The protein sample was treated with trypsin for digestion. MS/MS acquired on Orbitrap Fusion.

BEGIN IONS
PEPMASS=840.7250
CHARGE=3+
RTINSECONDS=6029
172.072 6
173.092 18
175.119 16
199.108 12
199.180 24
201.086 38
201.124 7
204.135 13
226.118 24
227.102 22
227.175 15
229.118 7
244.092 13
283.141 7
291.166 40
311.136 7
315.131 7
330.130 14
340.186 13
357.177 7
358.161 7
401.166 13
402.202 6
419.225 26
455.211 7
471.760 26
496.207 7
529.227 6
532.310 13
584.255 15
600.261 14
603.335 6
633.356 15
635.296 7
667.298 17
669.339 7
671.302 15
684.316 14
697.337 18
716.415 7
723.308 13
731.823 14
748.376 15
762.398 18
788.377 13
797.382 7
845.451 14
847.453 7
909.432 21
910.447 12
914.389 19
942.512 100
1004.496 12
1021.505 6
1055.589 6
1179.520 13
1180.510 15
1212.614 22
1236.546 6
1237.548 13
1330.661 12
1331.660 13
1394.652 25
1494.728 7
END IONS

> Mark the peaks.
204.135	y2
291.166	y3
419.225	y4
532.310	y5
633.356	y6
762.398	y7
909.432	y8
1394.652	y13
201.086	b2
330.130	b3
401.166	b4
529.227	b5
600.261	b6
671.302	b7
914.389	b10
402.202	y4-NH3
1004.496	y9-H2O
173.092	a2
244.092	internal GAD
315.131	internal AGAD
357.177	internal GADI
358.161	internal EDL

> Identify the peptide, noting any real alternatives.
AEEAQAAGADIVGAEDLM(+15.99)ETIQSGK
Chance of being right: 0.90
Likely also present: GNNGGQRPPEGDGPQIPEIDELVK, charge 3, m/z 839.42; its peaks: b2 172.072, y5 603.335, b7 684.316, y6 716.415, y8 942.512, b12 1179.520